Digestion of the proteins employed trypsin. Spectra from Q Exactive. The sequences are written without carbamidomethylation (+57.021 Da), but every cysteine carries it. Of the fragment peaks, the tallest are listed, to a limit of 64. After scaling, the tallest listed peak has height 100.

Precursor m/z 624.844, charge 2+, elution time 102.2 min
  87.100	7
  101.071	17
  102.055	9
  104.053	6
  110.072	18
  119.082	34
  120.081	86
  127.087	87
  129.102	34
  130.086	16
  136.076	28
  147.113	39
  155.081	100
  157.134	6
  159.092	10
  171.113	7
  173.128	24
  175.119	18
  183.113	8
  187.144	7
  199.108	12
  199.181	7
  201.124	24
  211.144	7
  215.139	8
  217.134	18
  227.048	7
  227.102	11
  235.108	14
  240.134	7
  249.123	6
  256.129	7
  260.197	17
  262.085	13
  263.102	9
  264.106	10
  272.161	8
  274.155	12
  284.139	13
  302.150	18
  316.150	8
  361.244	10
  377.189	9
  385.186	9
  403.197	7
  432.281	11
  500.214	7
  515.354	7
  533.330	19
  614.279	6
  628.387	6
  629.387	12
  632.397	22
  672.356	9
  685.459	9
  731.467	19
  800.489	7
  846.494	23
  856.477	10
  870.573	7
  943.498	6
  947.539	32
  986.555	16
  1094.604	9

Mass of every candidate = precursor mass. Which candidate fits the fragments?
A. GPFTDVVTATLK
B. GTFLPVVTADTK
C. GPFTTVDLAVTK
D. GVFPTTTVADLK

Candidate A. Tally of matched b and y ions: 13 for A, 1 for B, 7 for C and 2 for D.

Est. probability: 99%
Marked peaks:
immonium F	120.081
a2	127.087
y1-H2O	129.102
y1-NH3	130.086
y1	147.113
b2	155.081
int. VT-CO	173.128
int. VT-H2O	183.113
int. TL-CO	187.144
int. VT	201.124
int. TL	215.139
int. FT	249.123
y2	260.197
int. VTA	272.161
a3	274.155
b3-H2O	284.139
b3	302.150
int. TDV	316.150
y3	361.244
b4-H2O	385.186
b4	403.197
y4	432.281
b5-H2O	500.214
y5	533.330
y6	632.397
y7	731.467
y8	846.494
y9	947.539
y10	1094.604